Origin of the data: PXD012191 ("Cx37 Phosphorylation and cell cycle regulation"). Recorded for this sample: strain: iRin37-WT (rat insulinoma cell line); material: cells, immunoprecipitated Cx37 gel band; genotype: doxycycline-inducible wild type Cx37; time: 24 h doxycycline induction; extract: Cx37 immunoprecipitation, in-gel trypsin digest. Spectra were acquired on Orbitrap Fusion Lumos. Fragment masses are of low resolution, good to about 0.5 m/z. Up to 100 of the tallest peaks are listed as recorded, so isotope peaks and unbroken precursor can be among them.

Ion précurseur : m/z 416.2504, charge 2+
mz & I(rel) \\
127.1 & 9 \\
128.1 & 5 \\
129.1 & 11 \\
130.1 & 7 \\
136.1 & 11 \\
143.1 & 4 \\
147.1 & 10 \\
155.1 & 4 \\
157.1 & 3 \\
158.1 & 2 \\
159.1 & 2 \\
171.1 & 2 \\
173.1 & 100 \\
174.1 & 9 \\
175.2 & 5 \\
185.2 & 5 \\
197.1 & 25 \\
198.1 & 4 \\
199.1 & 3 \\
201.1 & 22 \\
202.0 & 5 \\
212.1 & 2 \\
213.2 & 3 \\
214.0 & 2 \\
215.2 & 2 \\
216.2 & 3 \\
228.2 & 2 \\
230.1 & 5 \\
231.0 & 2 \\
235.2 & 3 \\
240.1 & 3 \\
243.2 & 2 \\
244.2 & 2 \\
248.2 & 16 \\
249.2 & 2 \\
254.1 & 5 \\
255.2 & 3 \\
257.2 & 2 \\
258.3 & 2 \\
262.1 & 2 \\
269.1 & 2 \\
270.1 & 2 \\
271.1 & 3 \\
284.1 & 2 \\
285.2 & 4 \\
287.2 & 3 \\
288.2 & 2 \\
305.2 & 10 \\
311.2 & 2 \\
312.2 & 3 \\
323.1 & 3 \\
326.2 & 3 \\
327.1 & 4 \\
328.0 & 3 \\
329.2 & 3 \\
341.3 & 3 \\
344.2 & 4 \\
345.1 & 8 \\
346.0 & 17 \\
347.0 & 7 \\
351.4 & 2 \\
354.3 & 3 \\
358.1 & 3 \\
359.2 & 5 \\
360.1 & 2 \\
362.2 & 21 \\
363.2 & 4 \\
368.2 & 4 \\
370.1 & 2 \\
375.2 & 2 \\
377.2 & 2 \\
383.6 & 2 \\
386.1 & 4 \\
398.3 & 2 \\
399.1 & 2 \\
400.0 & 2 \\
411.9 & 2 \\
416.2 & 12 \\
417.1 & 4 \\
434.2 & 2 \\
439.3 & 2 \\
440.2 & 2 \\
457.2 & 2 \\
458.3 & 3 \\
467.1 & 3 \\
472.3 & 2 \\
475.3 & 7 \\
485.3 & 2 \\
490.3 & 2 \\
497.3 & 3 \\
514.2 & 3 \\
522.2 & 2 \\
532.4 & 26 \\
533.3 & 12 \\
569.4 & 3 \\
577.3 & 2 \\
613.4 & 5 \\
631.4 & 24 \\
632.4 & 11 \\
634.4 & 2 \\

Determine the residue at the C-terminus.
K, that is, lysine.

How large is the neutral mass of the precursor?
Evaluating 2 × (m/z − 1.00728) gives 830.486 Da.

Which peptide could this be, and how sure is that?
LSVK[+42.0106]GGTK
Reliability: 90%
Close rivals: [+42.0106]-LSVKGGTK, probability 10%
Localization is not certain.

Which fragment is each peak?
  129.1 y1-H2O
  147.1 y1
  173.1 a2
  201.1 b2
  230.1 y2-H2O
  248.2 y2
  287.2 y3-H2O
  305.2 y3
  344.2 y4-H2O
  362.2 y4
  363.2 y4 isotope
  532.4 y5
  533.3 y5 isotope
  613.4 y6-H2O
  631.4 y6
  632.4 y6 isotope

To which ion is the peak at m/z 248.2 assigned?
m/z 248.2: y2, the last 2 residues (TK), charge 1+.

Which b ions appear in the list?
b2.

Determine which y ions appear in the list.
y1, y2, y3, y4, y5 and y6.